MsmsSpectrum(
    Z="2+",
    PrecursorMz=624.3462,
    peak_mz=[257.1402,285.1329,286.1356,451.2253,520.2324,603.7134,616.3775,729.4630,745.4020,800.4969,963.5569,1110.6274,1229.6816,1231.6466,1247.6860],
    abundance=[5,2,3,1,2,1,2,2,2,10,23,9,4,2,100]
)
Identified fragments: [(616.3775, "y4"), (729.4630, "y5"), (800.4969, "y6"), (963.5569, "y7"), (1110.6274, "y8"), (285.1329, "b2"), (745.4020, "b6"), (257.1402, "a2"), (1247.6860, "precursor")]
Candidate peptides: {"HFYALLK(lac)QR": "good, 85%"}
Modified residues: lactylation on K7
Chemical formula: C59H90N16O14
Intensity explained: 93%
Bond coverage: 6 of 8
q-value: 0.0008
Protein: 2-oxoadipate dehydrogenase complex component E1 (Dhtkd1, A2ATU0)
Protein positions: 813-821
Precursor neutral mass: 1246.678 Da
Order not fixed by the main ion series: K7-R9

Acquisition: Origin (species): Mus musculus. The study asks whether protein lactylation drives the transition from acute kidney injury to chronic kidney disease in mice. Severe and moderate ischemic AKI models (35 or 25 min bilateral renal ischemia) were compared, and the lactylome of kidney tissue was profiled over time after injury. Sample details: material: kidney. Digestion of the proteins employed trypsin. Mass spectrometer used: timsTOF Pro. The peak lists were processed by MaxQuant, which moves fragments of known charge to their 1+ m/z.